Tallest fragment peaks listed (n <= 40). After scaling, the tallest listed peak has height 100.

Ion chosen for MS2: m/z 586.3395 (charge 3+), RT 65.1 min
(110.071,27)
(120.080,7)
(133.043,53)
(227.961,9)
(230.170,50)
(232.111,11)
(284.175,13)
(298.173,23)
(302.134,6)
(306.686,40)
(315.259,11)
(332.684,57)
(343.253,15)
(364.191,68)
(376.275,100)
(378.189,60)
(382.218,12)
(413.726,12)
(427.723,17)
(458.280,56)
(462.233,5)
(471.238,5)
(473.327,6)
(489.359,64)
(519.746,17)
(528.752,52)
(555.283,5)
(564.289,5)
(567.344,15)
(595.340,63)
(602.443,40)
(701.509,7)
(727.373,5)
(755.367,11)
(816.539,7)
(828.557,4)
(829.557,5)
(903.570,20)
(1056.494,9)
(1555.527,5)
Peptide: (+229.16)-LDHC(+57.02)VSDVLIK(+229.16) [0.99]
Theoretical neutral mass: 1755.9959 Da
Mass error: +0.4 ppm
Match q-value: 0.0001
Protein: MICOS complex subunit MIC10 (Mic10b, Q8SY69)
Residues: 16-26
Organism: Drosophila melanogaster
Neutral mass: 1755.997 Da
Order taken from the database: none
Identified fragments:
- 376.275: y1+
- 489.359: y2+
- 602.443: y3+
- 701.509: y4+
- 816.539: y5+
- 903.570: y6+
- 343.253: b1+
- 458.280: b2+
- 595.340: b3+
- 298.173: b3++
- 755.367: b4+
- 378.189: b4++
- 427.723: b5++
- 471.238: b6++
- 1056.494: b7+
- 528.752: b7++
- 462.233: b6-H2O++
- 519.746: b7-H2O++
- 315.259: a1+
- 567.344: a3+
- 727.373: a4+
- 302.134: int VSD
- 110.071: imm. H
- 133.043: imm. C(cam)
- 230.170: tag ion

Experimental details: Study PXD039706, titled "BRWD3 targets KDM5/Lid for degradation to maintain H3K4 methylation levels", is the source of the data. Material from Drosophila melanogaster was analysed. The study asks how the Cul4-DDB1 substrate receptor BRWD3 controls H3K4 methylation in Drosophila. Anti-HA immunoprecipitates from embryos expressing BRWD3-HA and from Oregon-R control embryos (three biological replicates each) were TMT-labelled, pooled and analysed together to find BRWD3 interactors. Experimental condition: material: embryos; time: 18-24 h after egg laying; extract: anti-HA immunoprecipitation; mixed conditions: BRWD3-HA IP and Oregon-R control IP, 3 replicates each. Protein digestion was performed with trypsin. Instrument = Orbitrap Fusion; fragmentation = HCD.